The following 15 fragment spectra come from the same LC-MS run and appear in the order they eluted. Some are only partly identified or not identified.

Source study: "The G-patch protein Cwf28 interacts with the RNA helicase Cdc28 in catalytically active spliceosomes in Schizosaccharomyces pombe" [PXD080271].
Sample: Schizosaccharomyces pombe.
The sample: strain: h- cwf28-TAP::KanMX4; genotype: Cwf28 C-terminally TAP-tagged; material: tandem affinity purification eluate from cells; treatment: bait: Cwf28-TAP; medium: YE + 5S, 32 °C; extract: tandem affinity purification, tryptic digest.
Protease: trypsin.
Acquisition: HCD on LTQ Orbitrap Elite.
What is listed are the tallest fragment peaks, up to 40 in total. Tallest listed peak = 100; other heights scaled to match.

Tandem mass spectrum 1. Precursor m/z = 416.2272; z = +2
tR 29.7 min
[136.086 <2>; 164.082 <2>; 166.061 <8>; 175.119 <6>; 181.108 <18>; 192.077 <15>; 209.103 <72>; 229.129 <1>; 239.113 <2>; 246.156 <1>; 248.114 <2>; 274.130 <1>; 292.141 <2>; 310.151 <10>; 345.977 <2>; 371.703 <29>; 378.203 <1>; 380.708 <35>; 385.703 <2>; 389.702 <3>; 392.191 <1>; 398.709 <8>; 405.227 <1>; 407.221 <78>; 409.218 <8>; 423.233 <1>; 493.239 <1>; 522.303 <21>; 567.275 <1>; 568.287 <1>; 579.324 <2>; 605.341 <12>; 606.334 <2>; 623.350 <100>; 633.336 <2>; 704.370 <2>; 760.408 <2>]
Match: AHTLYAR
Posterior probability: 99%
Ions assigned:
- 175.119: y1
- 181.108: a2
- 209.103: b2
- 229.129: y2-NH3
- 239.113: int. HT
- 246.156: y2
- 292.141: b3-H2O
- 310.151: b3
- 371.703: y6-H2O 2+
- 378.203: int. TLY
- 380.708: y6 2+
- 392.191: y3-NH3
- 405.227: b4-H2O
- 407.221: parent-H2O 2+
- 409.218: y3
- 423.233: b4
- 522.303: y4
- 568.287: b5-H2O
- 605.341: y5-H2O
- 623.350: y5
- 760.408: y6

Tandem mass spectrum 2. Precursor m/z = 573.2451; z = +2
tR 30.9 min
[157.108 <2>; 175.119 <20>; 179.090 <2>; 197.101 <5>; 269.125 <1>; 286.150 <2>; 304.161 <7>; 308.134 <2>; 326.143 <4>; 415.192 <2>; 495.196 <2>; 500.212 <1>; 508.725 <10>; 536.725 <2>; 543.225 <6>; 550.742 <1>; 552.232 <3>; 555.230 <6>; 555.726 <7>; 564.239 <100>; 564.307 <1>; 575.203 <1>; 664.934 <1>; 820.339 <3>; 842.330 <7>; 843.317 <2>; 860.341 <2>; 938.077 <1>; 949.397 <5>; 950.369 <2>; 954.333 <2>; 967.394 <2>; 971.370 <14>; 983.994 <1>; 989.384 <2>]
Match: EREEFEER plus a sodium ion in place of a proton (+21.982 Da), site not determined
Posterior probability: 90%
Ions assigned:
- 157.108: y1-H2O
- 175.119: y1
- 269.125: b2-NH3
- 286.150: b2
- 304.161: y2
- 415.192: b3
- 500.212: y7-NH3 2+
- 508.725: y7 2+
- 564.239: parent-H2O 2+
- 842.330: b6
- 843.317: y6-NH3
- 860.341: y6
- 971.370: b7

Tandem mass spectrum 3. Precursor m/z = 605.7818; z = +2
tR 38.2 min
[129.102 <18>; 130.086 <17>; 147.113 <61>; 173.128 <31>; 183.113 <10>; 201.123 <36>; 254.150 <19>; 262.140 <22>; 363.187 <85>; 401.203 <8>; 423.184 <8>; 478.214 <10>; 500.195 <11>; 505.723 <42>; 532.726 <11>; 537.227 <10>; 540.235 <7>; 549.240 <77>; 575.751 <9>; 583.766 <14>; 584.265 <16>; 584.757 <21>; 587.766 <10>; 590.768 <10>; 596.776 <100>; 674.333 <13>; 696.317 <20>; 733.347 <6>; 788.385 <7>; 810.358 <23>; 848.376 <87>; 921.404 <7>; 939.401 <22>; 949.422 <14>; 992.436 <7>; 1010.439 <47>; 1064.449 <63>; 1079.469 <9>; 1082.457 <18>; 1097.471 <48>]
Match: unidentified

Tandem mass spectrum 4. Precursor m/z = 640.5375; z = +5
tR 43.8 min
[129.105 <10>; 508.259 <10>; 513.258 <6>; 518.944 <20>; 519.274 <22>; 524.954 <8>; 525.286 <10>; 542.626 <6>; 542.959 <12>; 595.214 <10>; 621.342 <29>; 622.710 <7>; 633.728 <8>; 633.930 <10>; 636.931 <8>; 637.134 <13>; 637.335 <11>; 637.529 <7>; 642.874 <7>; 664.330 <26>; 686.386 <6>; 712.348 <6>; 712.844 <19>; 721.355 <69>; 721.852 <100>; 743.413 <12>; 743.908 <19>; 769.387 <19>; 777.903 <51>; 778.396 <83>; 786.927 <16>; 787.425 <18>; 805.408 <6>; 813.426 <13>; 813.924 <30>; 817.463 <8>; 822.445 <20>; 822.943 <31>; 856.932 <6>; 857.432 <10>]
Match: KTMFLPVKPLESNSALNSQNEHTEVQKK with an M+1 precursor
Posterior probability: 85%
Other candidates: anything else, 15%
Ions assigned:
- 508.259: b4
- 524.954: b14 3+
- 525.286: b14 3+ M+1
- 621.342: b5
- 636.931: parent-NH3 5+
- 637.134: parent-NH3 5+ M+1
- 637.335: parent-NH3 5+ M+2
- 637.529: parent-NH3 5+ M+3
- 642.874: b11 2+
- 664.330: y11 2+
- 686.386: b12 2+
- 712.348: y12-H2O 2+
- 712.844: y12-NH3 2+
- 721.355: y12 2+
- 721.852: y12 2+ M+1
- 743.413: b13 2+
- 743.908: b13 2+ M+1
- 769.387: y13-NH3 2+
- 777.903: y13 2+
- 786.927: b14 2+
- 787.425: b14 2+ M+1
- 813.426: y14 2+
- 813.924: b15-NH3 2+
- 817.463: b7
- 822.445: b15 2+
- 822.943: b15 2+ M+1
- 856.932: y15 2+
- 857.432: y15 2+ M+1

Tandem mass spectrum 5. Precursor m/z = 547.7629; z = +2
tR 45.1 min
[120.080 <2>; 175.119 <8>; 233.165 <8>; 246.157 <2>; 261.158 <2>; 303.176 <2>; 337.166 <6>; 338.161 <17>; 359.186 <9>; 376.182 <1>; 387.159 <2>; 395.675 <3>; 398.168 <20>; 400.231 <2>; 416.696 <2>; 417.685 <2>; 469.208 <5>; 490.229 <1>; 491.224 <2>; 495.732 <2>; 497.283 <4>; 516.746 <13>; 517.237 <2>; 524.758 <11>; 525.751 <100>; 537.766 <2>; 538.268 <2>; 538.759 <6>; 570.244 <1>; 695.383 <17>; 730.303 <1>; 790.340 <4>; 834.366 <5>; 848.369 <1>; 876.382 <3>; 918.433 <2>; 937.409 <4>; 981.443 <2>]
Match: IFDPTPPGAR, carrying an aluminium ion in place of three protons (+23.958 Da) at an undetermined site
Posterior probability: 90%
Ions assigned:
- 120.080: imm(F)
- 175.119: y1
- 233.165: a2
- 246.157: y2
- 261.158: b2
- 303.176: y3
- 400.231: y4
- 417.685: y8 2+
- 491.224: y9 2+
- 497.283: y5
- 538.759: parent-H2O 2+
- 695.383: y7
- 834.366: y8
- 981.443: y9

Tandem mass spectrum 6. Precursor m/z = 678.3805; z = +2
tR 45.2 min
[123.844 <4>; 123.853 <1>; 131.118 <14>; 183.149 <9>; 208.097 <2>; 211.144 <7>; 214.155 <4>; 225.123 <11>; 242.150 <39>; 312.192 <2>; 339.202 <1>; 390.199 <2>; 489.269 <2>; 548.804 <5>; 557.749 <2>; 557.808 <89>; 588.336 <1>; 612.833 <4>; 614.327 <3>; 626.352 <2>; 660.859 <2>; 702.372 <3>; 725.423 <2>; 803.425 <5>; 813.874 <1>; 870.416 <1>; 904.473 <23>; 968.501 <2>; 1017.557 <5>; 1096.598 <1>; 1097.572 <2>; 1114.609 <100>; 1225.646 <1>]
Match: LQPITTNVVNEK
Posterior probability: 99%
Ions assigned:
- 183.149: int. PI-CO
- 211.144: int. PI
- 214.155: a2
- 225.123: b2-NH3
- 242.150: b2
- 312.192: int. PIT
- 339.202: b3
- 390.199: y3
- 489.269: y4
- 548.804: y10-H2O 2+
- 557.808: y10 2+
- 588.336: y5
- 612.833: y11-H2O 2+
- 626.352: int. PITTNV
- 702.372: y6
- 803.425: y7
- 904.473: y8
- 1017.557: y9
- 1096.598: y10-H2O
- 1114.609: y10
- 1225.646: y11-NH3

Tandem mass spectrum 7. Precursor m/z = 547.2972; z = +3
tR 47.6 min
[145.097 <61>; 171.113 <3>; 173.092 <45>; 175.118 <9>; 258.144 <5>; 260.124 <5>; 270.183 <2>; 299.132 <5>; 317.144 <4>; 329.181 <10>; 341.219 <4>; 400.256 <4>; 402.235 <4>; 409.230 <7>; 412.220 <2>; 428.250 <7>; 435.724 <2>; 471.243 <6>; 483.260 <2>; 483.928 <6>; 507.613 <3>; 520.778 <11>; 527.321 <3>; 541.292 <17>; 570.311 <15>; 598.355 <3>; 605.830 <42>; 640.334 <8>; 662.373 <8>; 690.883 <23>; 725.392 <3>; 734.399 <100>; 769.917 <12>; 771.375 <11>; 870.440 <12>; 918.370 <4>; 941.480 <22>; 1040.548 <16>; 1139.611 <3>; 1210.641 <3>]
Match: TASGIAVVAVMCKPHR
Posterior probability: 99%
Ions assigned:
- 145.097: a2
- 171.113: int. GI
- 173.092: b2
- 175.118: y1
- 258.144: int. SGI
- 260.124: b3
- 270.183: int. AVV
- 299.132: b4-H2O
- 317.144: b4
- 329.181: int. ASGI
- 341.219: int. GIAV
- 409.230: y3
- 412.220: b5-H2O
- 435.724: y7 2+
- 471.243: y8 2+
- 483.260: b6-H2O
- 520.778: y9 2+
- 541.292: parent-H2O 3+
- 570.311: y10 2+
- 605.830: y11 2+
- 640.334: y5
- 662.373: y12 2+
- 690.883: y13 2+
- 725.392: y14-H2O 2+
- 734.399: y14 2+
- 769.917: y15 2+
- 771.375: y6
- 870.440: y7
- 941.480: y8
- 1040.548: y9
- 1139.611: y10

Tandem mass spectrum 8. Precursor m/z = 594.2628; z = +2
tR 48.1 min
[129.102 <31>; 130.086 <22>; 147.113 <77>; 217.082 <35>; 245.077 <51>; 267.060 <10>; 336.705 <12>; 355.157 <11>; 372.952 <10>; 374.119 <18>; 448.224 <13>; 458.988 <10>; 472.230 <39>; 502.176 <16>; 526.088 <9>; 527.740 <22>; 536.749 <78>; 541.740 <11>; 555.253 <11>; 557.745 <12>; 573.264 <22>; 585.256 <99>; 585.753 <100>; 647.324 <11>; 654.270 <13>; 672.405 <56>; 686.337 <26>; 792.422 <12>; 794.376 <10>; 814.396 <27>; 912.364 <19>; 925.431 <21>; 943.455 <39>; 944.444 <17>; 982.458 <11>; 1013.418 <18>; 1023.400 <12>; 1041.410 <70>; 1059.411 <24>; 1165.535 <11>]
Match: DEEQLFAGEK, carrying a sodium ion in place of a proton (+21.982 Da) at an undetermined site
Posterior probability: 90%
Ions assigned:
- 129.102: y1-H2O
- 130.086: y1-NH3
- 147.113: y1
- 217.082: a2
- 245.077: b2
- 355.157: y3
- 374.119: b3
- 472.230: y8 2+
- 502.176: b4
- 527.740: y9-H2O 2+
- 536.749: y9 2+
- 555.253: y5-H2O
- 573.264: y5
- 585.256: parent-H2O 2+
- 585.753: parent-NH3 2+
- 814.396: y7
- 925.431: y8-H2O
- 943.455: y8
- 1013.418: a9
- 1023.400: b9-H2O
- 1041.410: b9

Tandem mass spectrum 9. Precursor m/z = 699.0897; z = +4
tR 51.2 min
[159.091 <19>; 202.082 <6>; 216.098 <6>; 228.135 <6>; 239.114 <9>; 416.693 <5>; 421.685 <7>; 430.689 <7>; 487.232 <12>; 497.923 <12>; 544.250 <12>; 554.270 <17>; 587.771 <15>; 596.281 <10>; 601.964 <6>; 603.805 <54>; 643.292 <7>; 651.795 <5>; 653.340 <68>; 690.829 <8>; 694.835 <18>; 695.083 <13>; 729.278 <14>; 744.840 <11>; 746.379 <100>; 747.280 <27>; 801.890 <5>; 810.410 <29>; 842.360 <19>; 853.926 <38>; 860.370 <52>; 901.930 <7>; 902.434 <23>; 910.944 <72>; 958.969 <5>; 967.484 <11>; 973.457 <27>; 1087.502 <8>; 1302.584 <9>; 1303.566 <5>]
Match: unknown

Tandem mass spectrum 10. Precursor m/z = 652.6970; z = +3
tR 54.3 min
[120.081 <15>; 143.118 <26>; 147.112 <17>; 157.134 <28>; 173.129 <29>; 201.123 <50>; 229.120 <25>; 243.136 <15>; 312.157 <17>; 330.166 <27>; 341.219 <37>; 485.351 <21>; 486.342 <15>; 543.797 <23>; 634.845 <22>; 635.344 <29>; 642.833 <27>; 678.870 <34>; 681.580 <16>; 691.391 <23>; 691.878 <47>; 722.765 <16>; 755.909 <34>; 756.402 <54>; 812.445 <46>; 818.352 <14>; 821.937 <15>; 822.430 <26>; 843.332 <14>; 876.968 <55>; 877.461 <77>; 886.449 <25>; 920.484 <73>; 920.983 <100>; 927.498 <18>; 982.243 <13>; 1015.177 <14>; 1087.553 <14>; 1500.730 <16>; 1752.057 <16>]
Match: ISELELDANQRPVFPPK with an M+3 precursor
Posterior probability: 90%
Ions assigned:
- 120.081: imm(F)
- 147.112: y1
- 173.129: a2
- 201.123: b2
- 312.157: b3-H2O
- 330.166: b3
- 341.219: y3
- 634.845: y11 2+
- 635.344: y11 2+ M+1
- 691.391: y12 2+
- 755.909: y13 2+
- 812.445: y14 2+
- 876.968: y15 2+
- 920.484: y16 2+
- 920.983: y16 2+ M+1

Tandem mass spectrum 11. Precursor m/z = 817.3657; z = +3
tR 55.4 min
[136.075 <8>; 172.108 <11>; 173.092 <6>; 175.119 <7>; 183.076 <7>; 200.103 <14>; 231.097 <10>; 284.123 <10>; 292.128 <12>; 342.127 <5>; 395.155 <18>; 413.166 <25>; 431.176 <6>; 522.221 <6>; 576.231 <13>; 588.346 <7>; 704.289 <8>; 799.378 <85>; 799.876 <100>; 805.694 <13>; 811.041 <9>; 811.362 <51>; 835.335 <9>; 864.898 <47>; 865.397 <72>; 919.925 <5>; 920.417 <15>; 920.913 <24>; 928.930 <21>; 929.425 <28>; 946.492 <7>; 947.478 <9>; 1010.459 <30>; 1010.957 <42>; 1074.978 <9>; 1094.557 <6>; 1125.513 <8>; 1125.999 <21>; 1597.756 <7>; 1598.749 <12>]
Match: Q(deam)ATEYQMPEDYFTEQGKLDR
Posterior probability: 70%
Other candidates: anything else, 30%
Ions assigned:
- 136.075: imm(Y)
- 173.092: a2
- 175.119: y1
- 183.076: b2-H2O
- 231.097: int. TE
- 284.123: b3-H2O
- 292.128: int. YQ
- 342.127: int. PED
- 413.166: b4-H2O
- 431.176: b4
- 522.221: int. TEYQ
- 576.231: b5-H2O
- 588.346: y5
- 704.289: b6-H2O
- 799.378: y13 2+
- 799.876: y13 2+ M+1
- 811.362: parent-H2O 3+
- 835.335: b7-H2O
- 864.898: y14 2+
- 865.397: y14 2+ M+1
- 919.925: y15-H2O 2+
- 920.417: y15-NH3 2+
- 920.913: y15-NH3 2+ M+1
- 928.930: y15 2+
- 929.425: y15 2+ M+1
- 946.492: y8
- 1010.459: y16 2+
- 1010.957: y16 2+ M+1
- 1074.978: y17 2+
- 1125.513: y18 2+
- 1597.756: y13
- 1598.749: y13 M+1

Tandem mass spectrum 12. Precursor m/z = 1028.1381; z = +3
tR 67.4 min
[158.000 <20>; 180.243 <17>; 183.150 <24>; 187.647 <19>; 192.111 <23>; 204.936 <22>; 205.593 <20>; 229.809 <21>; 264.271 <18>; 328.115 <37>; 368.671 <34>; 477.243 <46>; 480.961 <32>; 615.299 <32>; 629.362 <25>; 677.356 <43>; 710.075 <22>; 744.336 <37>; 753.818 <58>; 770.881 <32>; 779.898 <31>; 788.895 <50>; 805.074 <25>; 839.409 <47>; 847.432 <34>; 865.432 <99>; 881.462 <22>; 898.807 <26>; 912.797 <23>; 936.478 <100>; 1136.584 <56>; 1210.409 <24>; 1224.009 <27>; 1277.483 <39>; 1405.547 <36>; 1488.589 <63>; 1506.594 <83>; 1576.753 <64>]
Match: PISWMEGTMEDQTPDDISLASTSLSTNR
Posterior probability: 90%
Ions assigned:
- 183.150: a2
- 328.115: int. PDD
- 477.243: y4
- 615.299: b5
- 677.356: y6
- 744.336: b6
- 779.898: y15-H2O 2+
- 788.895: y15 2+
- 839.409: y16 2+
- 847.432: y8-H2O
- 865.432: y8
- 936.478: y9
- 1136.584: y11
- 1488.589: b13-H2O
- 1506.594: b13
- 1576.753: y15

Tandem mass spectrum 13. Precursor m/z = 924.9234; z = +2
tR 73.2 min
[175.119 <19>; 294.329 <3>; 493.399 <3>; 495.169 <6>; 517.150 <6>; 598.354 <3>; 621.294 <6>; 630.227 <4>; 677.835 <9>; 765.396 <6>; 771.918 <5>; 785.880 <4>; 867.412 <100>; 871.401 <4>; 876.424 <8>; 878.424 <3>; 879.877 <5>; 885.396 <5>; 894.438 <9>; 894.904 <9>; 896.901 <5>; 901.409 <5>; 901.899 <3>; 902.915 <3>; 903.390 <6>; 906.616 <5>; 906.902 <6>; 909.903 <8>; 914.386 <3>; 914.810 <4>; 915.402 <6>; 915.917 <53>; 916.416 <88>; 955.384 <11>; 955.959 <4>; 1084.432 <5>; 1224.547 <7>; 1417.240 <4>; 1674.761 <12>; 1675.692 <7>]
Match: none found

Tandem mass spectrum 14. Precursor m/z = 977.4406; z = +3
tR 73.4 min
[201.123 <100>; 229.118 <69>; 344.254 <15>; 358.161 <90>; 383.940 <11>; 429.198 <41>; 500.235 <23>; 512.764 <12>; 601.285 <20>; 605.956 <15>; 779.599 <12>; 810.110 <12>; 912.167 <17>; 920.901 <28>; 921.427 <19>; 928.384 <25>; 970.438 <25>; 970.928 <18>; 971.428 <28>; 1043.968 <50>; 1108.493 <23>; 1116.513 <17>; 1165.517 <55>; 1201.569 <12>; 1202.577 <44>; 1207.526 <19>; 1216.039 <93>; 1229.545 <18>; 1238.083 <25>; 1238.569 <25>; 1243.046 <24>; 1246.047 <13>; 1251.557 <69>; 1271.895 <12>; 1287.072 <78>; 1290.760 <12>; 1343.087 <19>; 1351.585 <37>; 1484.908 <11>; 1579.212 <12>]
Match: DLEAATNEFVEDY(ph)SSKFSSEELALR
Posterior probability: 65%
Other candidates: DLEAATNEFVEDYSSKFS(ph)SEELALR, 10%; DLEAATNEFVEDYSSKFSS(ph)EELALR, 10%; anything else, 15%
Too few site-determining ions to place the modification firmly.
Ions assigned, assuming the first:
- 201.123: a2
- 229.118: b2
- 358.161: b3
- 429.198: b4
- 500.235: b5
- 601.285: b6
- 920.901: y15 2+
- 970.438: y16 2+
- 971.428: parent-H2O 3+
- 1043.968: y17 2+
- 1108.493: y18 2+
- 1165.517: y19 2+
- 1207.526: y20-NH3 2+
- 1216.039: y20 2+
- 1243.046: y21-NH3 2+
- 1251.557: y21 2+
- 1287.072: y22 2+
- 1343.087: y23-NH3 2+
- 1351.585: y23 2+

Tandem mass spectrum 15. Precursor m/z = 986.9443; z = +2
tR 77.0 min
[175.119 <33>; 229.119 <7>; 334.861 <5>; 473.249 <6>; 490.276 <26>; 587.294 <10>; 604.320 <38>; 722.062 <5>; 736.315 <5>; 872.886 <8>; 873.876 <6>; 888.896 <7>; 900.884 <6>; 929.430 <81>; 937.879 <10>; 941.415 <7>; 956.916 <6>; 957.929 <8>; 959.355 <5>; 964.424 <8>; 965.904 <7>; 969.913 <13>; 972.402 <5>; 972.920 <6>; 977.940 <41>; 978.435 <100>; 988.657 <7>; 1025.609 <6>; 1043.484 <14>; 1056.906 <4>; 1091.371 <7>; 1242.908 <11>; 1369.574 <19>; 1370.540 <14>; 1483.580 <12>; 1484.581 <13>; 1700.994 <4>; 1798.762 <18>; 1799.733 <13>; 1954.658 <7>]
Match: DIFQFQEYFENPAFR + a sodium ion in place of a proton (+21.982 Da) (site open)
Posterior probability: 40%
Other candidates: anything else, 60%
Ions assigned:
- 175.119: y1
- 229.119: b2
- 473.249: y4-NH3
- 490.276: y4
- 587.294: y5-NH3
- 604.320: y5
- 872.886: y13 2+
- 929.430: y14 2+
- 977.940: parent-H2O 2+
- 978.435: parent-NH3 2+
- 1043.484: y8
- 1369.574: b10
- 1798.762: b14